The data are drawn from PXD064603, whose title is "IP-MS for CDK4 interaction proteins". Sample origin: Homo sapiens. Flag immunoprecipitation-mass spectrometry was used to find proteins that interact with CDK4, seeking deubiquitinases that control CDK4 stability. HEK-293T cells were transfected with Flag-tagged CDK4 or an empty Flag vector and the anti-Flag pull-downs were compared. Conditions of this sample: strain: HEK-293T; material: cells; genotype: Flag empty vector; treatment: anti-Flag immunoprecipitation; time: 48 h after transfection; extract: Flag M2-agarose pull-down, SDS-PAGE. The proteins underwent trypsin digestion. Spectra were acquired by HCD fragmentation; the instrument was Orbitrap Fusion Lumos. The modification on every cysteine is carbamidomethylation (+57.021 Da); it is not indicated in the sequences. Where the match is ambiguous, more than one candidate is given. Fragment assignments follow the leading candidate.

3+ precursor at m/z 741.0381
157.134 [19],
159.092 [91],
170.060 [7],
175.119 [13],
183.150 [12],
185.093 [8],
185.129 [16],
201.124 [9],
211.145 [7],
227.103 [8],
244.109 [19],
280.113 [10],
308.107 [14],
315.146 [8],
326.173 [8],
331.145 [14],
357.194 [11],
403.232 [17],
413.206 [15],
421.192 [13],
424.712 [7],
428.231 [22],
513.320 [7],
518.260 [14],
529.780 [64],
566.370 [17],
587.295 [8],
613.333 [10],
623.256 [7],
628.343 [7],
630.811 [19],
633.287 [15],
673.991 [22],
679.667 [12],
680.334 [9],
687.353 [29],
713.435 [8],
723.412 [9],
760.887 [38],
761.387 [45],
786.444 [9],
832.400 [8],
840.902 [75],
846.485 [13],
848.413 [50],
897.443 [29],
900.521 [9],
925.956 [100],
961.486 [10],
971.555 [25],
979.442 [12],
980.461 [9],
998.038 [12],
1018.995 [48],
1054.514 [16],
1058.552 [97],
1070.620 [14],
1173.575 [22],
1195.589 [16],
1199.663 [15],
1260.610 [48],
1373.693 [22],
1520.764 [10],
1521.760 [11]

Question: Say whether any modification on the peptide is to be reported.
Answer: None.

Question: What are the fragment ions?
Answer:
m/z 157.13: a2
m/z 159.09: imm W
m/z 175.12: y1
m/z 183.15: PI-CO internal
m/z 185.13: b2
m/z 201.12: LS internal
m/z 211.15: PI internal
m/z 244.11: WG internal
m/z 280.11: CF-CO internal
m/z 308.11: CF internal
m/z 315.15: AWG internal
m/z 326.17: DPI internal
m/z 331.15: GLC internal
m/z 357.19: WGL internal
m/z 403.23: y3
m/z 413.21: LSDP internal
m/z 421.19: LCF internal
m/z 424.71: y7++
m/z 428.23: b4
m/z 518.26: y4
m/z 529.78: y9++
m/z 587.30: y10++
m/z 630.81: y11++
m/z 633.29: y5
m/z 679.67: y17+++
m/z 687.35: y12++
m/z 760.89: y13++
m/z 761.39: y6
m/z 840.90: y14++
m/z 848.41: b7
m/z 897.44: y15++
m/z 925.96: y16++
m/z 1019.00: y17++
m/z 1054.51: y18++
m/z 1058.55: y9
m/z 1173.58: y10
m/z 1260.61: b11
m/z 1373.69: b12
m/z 1520.76: y13
m/z 1521.76: y13 isotope

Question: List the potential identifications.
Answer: LAWGLCFLSDPISKDDVER
How sure: near certain